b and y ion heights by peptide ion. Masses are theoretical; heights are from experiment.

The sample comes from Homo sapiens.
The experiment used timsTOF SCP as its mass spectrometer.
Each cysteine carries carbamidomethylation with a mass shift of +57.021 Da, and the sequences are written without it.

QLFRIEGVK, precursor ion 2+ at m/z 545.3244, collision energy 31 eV
[
242.150   24 b(2)
303.203   25 y(3)
389.218   19 b(3)
432.245   16 y(4)
545.319   100 b(4)
545.329   66 y(5)
658.404   23 b(5)
701.430   2 y(6)
787.446   14 b(6)
844.468   22 b(7)
848.499   20 y(7)
943.536   70 b(8)
961.583   14 y(8)
]

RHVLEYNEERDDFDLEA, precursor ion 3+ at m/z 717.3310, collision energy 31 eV
[
219.098   53 y(2)
294.167   29 b(2)
332.182   65 y(3)
393.236   58 b(3)
456.738   41 b(7)(2+)
506.320   71 b(4)
521.259   40 b(8)(2+)
635.362   35 b(5)
663.831   52 b(10)(2+)
778.858   56 b(12)(2+)
798.426   27 b(6)
822.837   5 y(13)(2+)
852.392   38 b(13)(2+)
909.906   100 b(14)(2+)
912.469   35 b(7)
966.448   87 b(15)(2+)
1030.969   61 b(16)(2+)
1109.475   27 y(9)
]

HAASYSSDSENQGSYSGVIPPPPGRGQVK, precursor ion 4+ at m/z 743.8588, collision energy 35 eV
[
468.275   68 y(9)(2+)
516.801   56 y(10)(2+)
518.204   100 b(10)(2+)
530.236   81 b(5)
617.268   57 b(6)
639.255   61 b(12)(2+)
651.388   53 y(13)(2+)
694.904   69 y(14)(2+)
704.300   53 b(7)
741.437   53 y(7)
776.436   41 y(15)(2+)
819.327   7 b(8)
838.489   51 y(8)
848.462   75 y(17)(2+)
906.359   51 b(9)
912.492   61 y(18)(2+)
935.542   42 y(9)
1032.595   73 y(10)
1035.401   62 b(10)
1145.679   41 y(11)
]

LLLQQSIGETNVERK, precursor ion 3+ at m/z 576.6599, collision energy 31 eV
[
323.188   100 y(5)(2+)
340.259   83 b(3)
432.257   50 y(3)
438.233   61 y(7)(2+)
468.318   79 b(4)
596.377   40 b(5)
630.831   8 y(11)(2+)
645.368   72 y(5)
694.860   87 y(12)(2+)
746.416   43 y(6)
751.402   9 y(13)(2+)
932.480   83 y(8)
1045.564   20 y(9)
1132.596   31 y(10)
]

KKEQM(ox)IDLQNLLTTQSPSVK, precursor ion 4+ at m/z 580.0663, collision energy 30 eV
[
373.706   64 y(7)(2+)
386.240   24 b(3)
387.713   92 b(6)(2+)
424.230   71 y(8)(2+)
430.266   75 y(4)
445.226   96 b(7)(2+)
501.768   52 b(8)(2+)
514.298   100 b(4)
517.298   67 y(5)
565.797   38 b(9)(2+)
622.819   72 b(10)(2+)
645.357   62 y(6)
661.334   39 b(5)
679.361   52 b(11)(2+)
746.404   52 y(7)
772.420   30 y(14)(2+)
774.418   41 b(6)
847.452   66 y(8)
889.445   33 b(7)
960.536   62 y(9)
1002.529   46 b(8)
1130.587   20 b(9)
]

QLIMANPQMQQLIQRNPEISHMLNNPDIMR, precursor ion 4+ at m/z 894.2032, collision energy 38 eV
[
242.150   97 b(2)
355.234   70 b(3)
373.187   52 y(6)(2+)
419.243   33 y(3)
486.274   62 b(4)
557.312   36 b(5)
620.800   74 y(10)(2+)
631.323   35 y(5)
664.316   44 y(11)(2+)
671.354   41 b(6)
768.407   28 b(7)
833.906   100 y(14)(2+)
896.466   54 b(8)
897.479   22 b(15)(2+)
972.493   25 y(8)
1103.534   28 y(9)
1240.593   29 y(10)
1327.625   33 y(11)
1544.766   5 y(26)(2+)
]

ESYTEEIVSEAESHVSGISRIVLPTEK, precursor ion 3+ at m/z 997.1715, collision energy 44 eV
[
380.145   77 b(3)
474.256   36 y(4)
481.193   50 b(4)
587.340   63 y(5)
606.869   94 y(11)(2+)
610.235   61 b(5)
739.278   43 b(6)
799.492   93 y(7)
811.965   96 y(15)(2+)
852.362   36 b(7)
912.005   8 y(17)(2+)
951.431   53 b(8)
976.526   93 y(18)(2+)
1020.042   85 y(19)(2+)
1069.576   48 y(20)(2+)
1126.118   100 y(21)(2+)
1155.710   39 y(10)
]

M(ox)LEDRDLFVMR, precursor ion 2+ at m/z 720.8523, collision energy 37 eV
[
306.159   9 y(2)
405.228   95 y(3)
505.196   93 b(4)
552.296   49 y(4)
665.380   68 y(5)
776.324   99 b(6)
780.407   100 y(6)
889.408   48 b(7)
1135.545   63 b(9)
]

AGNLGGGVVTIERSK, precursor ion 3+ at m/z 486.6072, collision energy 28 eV
[
234.145   44 y(2)
243.109   25 b(3)
356.193   32 b(4)
367.214   53 y(6)(2+)
390.246   18 y(3)
413.214   18 b(5)
416.748   71 y(7)(2+)
466.282   24 y(8)(2+)
470.236   54 b(6)
519.289   69 y(4)
523.304   80 y(10)(2+)
527.257   14 b(7)
551.814   51 y(11)(2+)
608.356   49 y(12)(2+)
626.326   23 b(8)
632.373   19 y(5)
665.378   33 y(13)(2+)
693.889   55 y(14)(2+)
725.394   21 b(9)
733.420   100 y(6)
832.489   51 y(7)
931.557   16 y(8)
988.579   18 y(9)
1045.600   21 y(10)
1102.621   23 y(11)
]